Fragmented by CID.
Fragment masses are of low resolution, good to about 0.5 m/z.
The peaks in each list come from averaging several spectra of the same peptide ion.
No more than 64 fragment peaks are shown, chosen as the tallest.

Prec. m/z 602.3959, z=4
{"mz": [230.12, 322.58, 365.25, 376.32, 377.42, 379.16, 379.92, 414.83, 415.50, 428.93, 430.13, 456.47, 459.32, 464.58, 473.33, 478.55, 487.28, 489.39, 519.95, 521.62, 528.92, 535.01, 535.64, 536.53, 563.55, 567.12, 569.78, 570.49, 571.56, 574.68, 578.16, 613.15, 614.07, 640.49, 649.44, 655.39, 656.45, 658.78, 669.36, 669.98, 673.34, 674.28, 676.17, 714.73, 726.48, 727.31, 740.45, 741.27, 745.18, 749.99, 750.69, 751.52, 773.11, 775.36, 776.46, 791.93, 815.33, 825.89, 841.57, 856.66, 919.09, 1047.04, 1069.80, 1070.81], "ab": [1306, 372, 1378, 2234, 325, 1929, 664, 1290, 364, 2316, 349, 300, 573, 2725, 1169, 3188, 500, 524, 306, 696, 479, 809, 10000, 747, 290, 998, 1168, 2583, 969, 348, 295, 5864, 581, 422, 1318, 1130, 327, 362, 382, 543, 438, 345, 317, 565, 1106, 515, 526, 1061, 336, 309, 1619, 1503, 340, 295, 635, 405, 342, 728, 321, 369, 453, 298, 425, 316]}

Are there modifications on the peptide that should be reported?
Yes. Modification entry: a TMT 6/10/11-plex tag on the N-terminus, a TMT 6/10/11-plex tag on K1, a TMT 6/10/11-plex tag on K11 and a TMT 6/10/11-plex tag on K14.

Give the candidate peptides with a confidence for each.
(+229.16)-K(+229.16)GLVVNLPAEK(+229.16)PPK(+229.16)
How sure: firm

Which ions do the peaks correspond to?
  376.32 y1+
  377.42 y1+ 13C
  379.16 b3++
  428.93 b4++
  464.58 y4++
  473.33 y2+
  478.55 b5++
  535.64 b6++
  570.49 y3+
  571.56 y3+ 13C
  613.15 y7++
  640.49 b8++
  676.17 b9++
  726.48 y9++
  856.66 b4+
  919.09 b11++
  1069.80 b6+
  1070.81 b6+ 13C

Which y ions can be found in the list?
y1, y2, y3, y4, y7 and y9.

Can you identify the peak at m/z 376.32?
The peak at m/z 376.32 is the ion y1+, which here means the last residue (K), charge 1+.

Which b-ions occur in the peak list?
b3, b4, b5, b6, b8, b9 and b11.